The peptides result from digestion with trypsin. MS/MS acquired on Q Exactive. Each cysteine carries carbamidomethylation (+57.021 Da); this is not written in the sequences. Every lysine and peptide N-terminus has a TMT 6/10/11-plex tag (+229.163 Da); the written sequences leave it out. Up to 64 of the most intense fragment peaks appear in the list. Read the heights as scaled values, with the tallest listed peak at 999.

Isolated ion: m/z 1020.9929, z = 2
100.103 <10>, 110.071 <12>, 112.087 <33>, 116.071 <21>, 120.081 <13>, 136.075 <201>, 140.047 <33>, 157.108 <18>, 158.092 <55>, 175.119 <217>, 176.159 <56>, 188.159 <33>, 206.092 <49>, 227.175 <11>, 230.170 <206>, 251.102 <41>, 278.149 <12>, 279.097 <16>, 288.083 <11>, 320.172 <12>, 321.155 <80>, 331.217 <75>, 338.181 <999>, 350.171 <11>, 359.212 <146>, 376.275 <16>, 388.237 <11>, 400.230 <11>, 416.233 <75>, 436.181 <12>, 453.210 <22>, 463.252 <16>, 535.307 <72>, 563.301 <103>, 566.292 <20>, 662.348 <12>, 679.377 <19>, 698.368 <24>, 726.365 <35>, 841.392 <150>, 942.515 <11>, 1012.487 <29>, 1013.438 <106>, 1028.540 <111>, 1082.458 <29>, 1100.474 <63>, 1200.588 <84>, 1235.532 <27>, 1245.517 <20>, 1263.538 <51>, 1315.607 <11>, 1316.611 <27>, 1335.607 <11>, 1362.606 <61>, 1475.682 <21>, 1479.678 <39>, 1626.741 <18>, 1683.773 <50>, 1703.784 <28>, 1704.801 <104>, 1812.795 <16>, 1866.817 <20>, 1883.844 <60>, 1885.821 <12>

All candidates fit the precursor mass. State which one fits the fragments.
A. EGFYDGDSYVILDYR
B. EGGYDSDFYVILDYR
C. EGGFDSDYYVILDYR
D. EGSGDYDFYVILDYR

A, EGFYDGDSYVILDYR. Matched ions (b and y): 19 for A, 12 for B, 12 for C and 12 for D.

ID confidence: 99%
Identified fragments:
immonium R-17: 112.087
immonium F: 120.081
immonium Y: 136.075
y1-18: 157.108
y1-17: 158.092
y1: 175.119
internal IL: 227.175
tag ion: 230.170
internal SY: 251.102
internal YD: 279.097
internal DGD: 288.083
y2-18: 320.172
y2-17: 321.155
a1: 331.217
y2: 338.181
internal SYV: 350.171
b1: 359.212
a2: 388.237
b2: 416.233
y3-17: 436.181
y3: 453.210
internal SYVI: 463.252
a3: 535.307
b3: 563.301
y4: 566.292
y5-17: 662.348
y5: 679.377
a4: 698.368
b4: 726.365
b5: 841.392
b7: 1013.438
y8: 1028.540
b8-18: 1082.458
b8: 1100.474
y10: 1200.588
a9: 1235.532
b9-18: 1245.517
b9: 1263.538
y11: 1315.607
b10: 1362.606
b11: 1475.682
b13: 1703.784